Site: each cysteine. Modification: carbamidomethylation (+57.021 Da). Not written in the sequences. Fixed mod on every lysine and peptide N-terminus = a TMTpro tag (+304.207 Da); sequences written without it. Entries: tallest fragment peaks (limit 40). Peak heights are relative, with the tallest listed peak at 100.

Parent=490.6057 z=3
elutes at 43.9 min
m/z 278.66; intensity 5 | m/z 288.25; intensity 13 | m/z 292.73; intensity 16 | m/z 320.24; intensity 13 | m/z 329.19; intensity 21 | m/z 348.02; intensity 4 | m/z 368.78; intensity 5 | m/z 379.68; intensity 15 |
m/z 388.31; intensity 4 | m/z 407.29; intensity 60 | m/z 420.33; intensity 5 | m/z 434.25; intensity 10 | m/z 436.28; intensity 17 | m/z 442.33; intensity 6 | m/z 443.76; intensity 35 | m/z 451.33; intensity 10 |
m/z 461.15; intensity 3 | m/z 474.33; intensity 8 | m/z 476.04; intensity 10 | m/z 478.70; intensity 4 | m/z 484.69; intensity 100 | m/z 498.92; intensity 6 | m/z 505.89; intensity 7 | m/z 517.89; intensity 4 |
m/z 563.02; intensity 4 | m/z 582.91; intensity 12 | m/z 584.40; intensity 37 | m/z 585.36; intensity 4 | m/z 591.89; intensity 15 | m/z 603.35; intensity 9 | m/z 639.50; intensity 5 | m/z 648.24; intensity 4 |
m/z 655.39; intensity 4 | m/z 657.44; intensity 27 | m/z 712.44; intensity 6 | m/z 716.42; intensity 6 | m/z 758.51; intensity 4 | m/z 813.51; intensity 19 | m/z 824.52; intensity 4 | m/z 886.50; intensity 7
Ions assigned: b3++ = 278.66, y2 = 288.25, b4++ = 329.19, b5-H2O++ = 368.78, y7++ = 407.29, b6++ = 434.25, b1 = 442.33, y4 = 474.33, parent-H2O+++ = 484.69, b7++ = 498.92, y10-H2O++ = 505.89, b9-H2O++ = 582.91, b9++ = 591.89, y5 = 603.35, b4 = 657.44, y6 = 716.42, y7 = 813.51
Peptide: HGGTPLEGEIR
Match probability: 99%
Competing matches: none
Chemical formula: C57[13C]7H105N17[15N]2O20
Calculated mass: 1468.7959 Da
Precursor error: -0.4 ppm
Bond coverage: 7 of 10
Source protein: UDP-N-acetylglucosamine 1-carboxyvinyltransferase (murA, A0A5P2D030)
Precursor neutral mass: 1468.795 Da
Cleavage: one end was not made by the enzyme
Stretches of unproven order: G8-E9, I10-R11

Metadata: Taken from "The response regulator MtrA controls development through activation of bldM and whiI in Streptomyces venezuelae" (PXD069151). Sample source (organism): Streptomyces venezuelae. Proteolysis: trypsin. Spectra were acquired by CID fragmentation; the instrument was Orbitrap Eclipse. Low-resolution MS/MS; allow 0.5 m/z on fragment masses.